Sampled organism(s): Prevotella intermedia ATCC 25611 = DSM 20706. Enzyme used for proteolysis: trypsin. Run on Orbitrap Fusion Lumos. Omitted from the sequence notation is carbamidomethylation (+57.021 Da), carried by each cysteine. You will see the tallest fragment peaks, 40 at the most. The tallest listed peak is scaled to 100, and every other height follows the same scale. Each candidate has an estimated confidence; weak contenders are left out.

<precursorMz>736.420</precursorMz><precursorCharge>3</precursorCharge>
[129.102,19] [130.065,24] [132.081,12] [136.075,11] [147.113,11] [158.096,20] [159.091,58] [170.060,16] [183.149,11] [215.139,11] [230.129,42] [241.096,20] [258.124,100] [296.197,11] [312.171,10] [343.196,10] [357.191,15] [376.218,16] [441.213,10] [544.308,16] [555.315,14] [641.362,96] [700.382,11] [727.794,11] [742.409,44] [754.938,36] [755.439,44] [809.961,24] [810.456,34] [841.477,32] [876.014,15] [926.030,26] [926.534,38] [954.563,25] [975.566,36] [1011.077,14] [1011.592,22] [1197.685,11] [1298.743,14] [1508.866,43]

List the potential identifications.
WAVTIQPLTDKLVTPPASAAK, almost certain

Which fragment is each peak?
129.102 [y1-H2O] | 147.113 [y1] | 159.091 [W immonium] | 215.139 [internal TI] | 230.129 [a2] | 258.124 [b2] | 343.196 [internal TIQ] | 357.191 [b3] | 376.218 [y4] | 544.308 [y6] | 555.315 [internal PLTDK] | 641.362 [y7] | 742.409 [y8] | 754.938 [y15(2+)] | 755.439 [y15(2+) isotope] | 809.961 [y16-H2O(2+)] | 810.456 [y16-NH3(2+)] | 841.477 [y9] | 926.030 [y18(2+)] | 926.534 [y18(2+) isotope] | 954.563 [y10] | 975.566 [y19(2+)] | 1011.077 [y20(2+)] | 1197.685 [y12] | 1508.866 [y15]

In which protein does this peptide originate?
Lipocalin-like domain-containing protein (CUB97_07310, A0A2M8MA30), residues 180 to 200 (other genes whose proteins hold it: 10).

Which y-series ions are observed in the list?
y1, y4, y6, y7, y8, y9, y10, y12, y15, y18, y19 and y20.

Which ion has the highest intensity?
m/z 258.124: b2, the first 2 residues (WA), charge 1+.

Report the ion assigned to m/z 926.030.
That's y18(2+) at m/z 926.030, in other words the last 18 residues (TIQPLTDKLVTPPASAAK), charge 2+.